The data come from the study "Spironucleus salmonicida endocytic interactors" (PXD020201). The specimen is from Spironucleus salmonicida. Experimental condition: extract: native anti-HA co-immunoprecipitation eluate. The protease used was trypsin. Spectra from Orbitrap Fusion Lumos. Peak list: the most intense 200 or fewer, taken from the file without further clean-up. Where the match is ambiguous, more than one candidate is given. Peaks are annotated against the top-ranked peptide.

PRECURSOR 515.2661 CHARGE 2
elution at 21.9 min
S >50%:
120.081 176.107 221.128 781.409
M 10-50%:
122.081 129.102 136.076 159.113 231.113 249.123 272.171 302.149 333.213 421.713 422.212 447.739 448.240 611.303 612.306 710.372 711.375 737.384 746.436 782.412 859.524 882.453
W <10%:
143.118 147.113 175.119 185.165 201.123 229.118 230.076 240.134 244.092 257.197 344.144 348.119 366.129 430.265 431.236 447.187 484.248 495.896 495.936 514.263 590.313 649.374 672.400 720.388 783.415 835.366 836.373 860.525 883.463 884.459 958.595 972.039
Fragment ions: y1 147.11 | y3 333.21 | y4 448.24 | y5 611.30 | y6 710.37 | y7 781.41 | y8 882.45 | b2 249.12 | y1-H2O 129.10 | b2-H2O 231.11 | b3-H2O 302.15 | a2 221.13 | internal YDS-H2O 348.12 | internal YDS 366.13 | imm(F) 120.08 | imm(Y) 136.08 | y5 iso1 612.31 | y6 iso1 711.38 | y7 iso1 782.41 | y7 iso2 783.42 | y8 iso1 883.46 | y8 iso2 884.46
Rank 1: FTAVYDSVK (prob. 99%)
Molecular formula: C48H72N10O15 | Calculated mass: 1028.5179 Da | Error: -0.2 ppm | Backbone bonds with an ion: 7 of 8 | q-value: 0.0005 | Measured neutral mass: 1028.518 Da | Order not shown by the fragments: S7-V8